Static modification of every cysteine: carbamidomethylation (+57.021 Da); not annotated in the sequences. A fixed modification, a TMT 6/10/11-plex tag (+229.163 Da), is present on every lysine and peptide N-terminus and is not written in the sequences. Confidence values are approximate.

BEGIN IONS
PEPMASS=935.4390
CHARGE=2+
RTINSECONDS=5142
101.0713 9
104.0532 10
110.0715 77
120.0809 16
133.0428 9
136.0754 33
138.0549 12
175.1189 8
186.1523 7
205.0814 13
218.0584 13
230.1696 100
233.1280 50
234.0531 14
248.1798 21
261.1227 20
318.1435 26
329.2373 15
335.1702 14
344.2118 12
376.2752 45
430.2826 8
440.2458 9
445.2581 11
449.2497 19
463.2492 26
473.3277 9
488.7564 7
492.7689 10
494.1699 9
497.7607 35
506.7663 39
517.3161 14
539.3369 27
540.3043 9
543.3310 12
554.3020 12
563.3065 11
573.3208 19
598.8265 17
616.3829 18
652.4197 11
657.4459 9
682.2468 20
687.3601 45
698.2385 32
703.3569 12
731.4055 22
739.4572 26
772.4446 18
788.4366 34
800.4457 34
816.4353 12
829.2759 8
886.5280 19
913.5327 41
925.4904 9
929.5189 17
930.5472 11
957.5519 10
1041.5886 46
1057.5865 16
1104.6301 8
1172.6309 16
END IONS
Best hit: NTQNLLQMP[Oxidation]YGCGE
Confidence in the match: probable, 85%
Alternative assignments: NTQNLLQM[Oxidation]PYGCGE [unlikely, 10%]
Modifications: oxidation on P9; Formula: C75[13C]4H125N20[15N]O27S2; Error: +1.9 ppm; Explained intensity: 35%; Source protein: Alpha-2-macroglobulin (A2M, Q7SIH1); Residues: 998-1011; Organism: Bos taurus; Order not fixed by the main ion series: P9-C12, G13-E14
Explained peaks under the best match: 101.0713: imm Q; 104.0532: imm M; 133.0428: imm C(cam); 136.0754: imm Y; 205.0814: y2; 230.1696: cleaved tag; 344.2118: b1; 445.2581: b2; 494.1699: internal-P[Oxidation]YGC; 573.3208: b3; 687.3601: b4; 698.2385: y6; 772.4446: a5; 800.4457: b5; 829.2759: y7; 913.5327: b6; 1041.5886: b7; 1172.6309: b8

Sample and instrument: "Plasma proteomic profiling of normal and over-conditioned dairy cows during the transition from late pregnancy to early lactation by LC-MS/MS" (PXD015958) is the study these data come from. Organism of origin: Bos taurus. Proteolytic enzyme: trypsin. Instrument: Q Exactive Plus.